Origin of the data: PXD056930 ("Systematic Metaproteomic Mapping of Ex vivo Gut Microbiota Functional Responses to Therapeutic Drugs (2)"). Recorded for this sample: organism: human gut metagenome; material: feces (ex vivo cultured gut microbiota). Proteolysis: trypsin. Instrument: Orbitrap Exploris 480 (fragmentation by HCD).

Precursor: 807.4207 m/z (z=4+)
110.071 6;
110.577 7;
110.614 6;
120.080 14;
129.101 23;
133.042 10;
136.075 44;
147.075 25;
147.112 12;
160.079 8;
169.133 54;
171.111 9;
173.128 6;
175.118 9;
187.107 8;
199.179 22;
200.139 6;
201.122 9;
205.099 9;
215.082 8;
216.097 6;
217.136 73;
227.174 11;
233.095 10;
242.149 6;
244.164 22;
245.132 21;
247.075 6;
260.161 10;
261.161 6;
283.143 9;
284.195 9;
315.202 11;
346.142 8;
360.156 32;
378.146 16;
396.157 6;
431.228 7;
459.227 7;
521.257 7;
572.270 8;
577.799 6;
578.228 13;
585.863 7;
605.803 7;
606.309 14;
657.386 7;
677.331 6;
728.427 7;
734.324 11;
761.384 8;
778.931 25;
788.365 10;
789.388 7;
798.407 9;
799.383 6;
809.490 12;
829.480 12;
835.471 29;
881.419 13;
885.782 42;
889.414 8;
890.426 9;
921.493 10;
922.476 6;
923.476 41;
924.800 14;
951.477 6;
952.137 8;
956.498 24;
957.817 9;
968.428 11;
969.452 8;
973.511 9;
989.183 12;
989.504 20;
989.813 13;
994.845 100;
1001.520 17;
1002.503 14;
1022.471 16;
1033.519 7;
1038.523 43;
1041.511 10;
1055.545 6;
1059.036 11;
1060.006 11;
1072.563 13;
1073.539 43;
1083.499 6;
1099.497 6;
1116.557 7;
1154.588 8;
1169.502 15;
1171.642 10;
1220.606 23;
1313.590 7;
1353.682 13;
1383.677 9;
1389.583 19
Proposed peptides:
* IMDVLGRPIDDC(cam)GDIGAEEVRPIHRPAPK (0.99)
Chemical formula: C138H228N42O43S2; Precursor mass error: +4.6 ppm; Explained intensity: 41%; Backbone bonds with an ion: 15 of 28; Precursor neutral mass: 3225.654 Da
What each peak is:
147.112 y1
244.164 y2
315.202 y3
585.863 y10 2+
778.931 y14 2+
835.471 y15 2+
921.493 y17 2+
1001.520 y18 2+
1059.036 y19 2+
1116.557 y20 2+
885.782 y24 3+
923.476 y25 3+
956.498 y26 3+
994.845 y27 3+
1038.523 y28 3+
245.132 b2
360.156 b3
459.227 b4
129.101 y1-H2O
217.136 a2
431.228 a4
242.149 IGA internal
346.142 MDV internal
110.071 immonium H
133.042 immonium C(cam)